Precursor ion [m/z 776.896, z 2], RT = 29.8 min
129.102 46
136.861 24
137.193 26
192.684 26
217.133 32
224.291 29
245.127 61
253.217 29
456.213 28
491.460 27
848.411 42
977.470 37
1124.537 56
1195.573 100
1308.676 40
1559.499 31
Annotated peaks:
977.47,y9
1124.54,y10
1195.57,y11
245.13,b2
129.10,y1-18
217.13,a2
Proposed peptide: FPIAFESGNGC[+71.0371]VLK, probability 35% / other, probability 65%
Observed mass: 1551.777 Da

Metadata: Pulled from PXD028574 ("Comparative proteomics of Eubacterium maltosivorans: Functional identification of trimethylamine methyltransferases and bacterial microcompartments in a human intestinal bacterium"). The sample was taken from Eubacterium maltosivorans. Recorded for this sample: material: cells; medium: basal medium with 2.5 g/L peptone and 2.5 g/L yeast extract; time: late exponential phase. The digestion used trypsin. Fragment spectra were generated by HCD and measured on Orbitrap Exploris 480.